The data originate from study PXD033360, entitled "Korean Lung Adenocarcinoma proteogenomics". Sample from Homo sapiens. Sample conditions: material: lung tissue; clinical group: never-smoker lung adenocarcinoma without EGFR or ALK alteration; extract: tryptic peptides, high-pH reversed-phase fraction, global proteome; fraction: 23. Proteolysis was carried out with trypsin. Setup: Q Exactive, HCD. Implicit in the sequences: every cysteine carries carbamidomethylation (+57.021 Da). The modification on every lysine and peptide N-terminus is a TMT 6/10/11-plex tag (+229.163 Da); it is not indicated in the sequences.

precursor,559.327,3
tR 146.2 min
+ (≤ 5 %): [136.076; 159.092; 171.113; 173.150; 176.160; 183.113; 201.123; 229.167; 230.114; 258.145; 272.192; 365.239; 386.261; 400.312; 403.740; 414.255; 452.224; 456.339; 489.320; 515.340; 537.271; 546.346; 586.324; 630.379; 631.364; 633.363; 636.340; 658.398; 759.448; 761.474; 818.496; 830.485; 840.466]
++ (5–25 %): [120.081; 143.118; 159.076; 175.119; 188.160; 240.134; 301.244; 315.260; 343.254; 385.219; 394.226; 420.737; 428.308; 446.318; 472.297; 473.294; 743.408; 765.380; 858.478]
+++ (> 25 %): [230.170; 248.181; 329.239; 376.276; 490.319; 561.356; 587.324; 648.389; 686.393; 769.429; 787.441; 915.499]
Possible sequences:
* IEDVTAGLSANK	secure, 99%
Mods: only the fixed ones
Molecular formula: C67[13C]8H128N16[15N]2O24
Calculated monoisotopic mass: 1674.9558 Da
Intensity explained: 71%
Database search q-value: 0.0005
From protein: Pleckstrin homology domain-containing family A member 7 (PLEKHA7, Q6IQ23)
Location: 815-826
Species: Homo sapiens
Neutral mass: 1674.959 Da
Ion assignments: 143.118: internal-GL-CO; 159.076: internal-SA; 171.113: internal-GL; 183.113: internal-VT-H2O; 201.123: internal-VT; 230.114: internal-TAG; 230.170: cleaved tag; 240.134: internal-GLS-H2O; 258.145: internal-GLS; 315.260: a1; 343.254: b1; 376.276: y1; 472.297: b2; 473.294: y2-NH3; 490.319: y2; 561.356: y3; 587.324: b3; 630.379: y4-H2O; 631.364: y4-NH3; 648.389: y4; 658.398: a4; 686.393: b4; 759.448: a5; 761.474: y5; 769.429: b5-H2O; 787.441: b5; 818.496: y6; 830.485: a6; 840.466: b6-H2O; 858.478: b6; 915.499: b7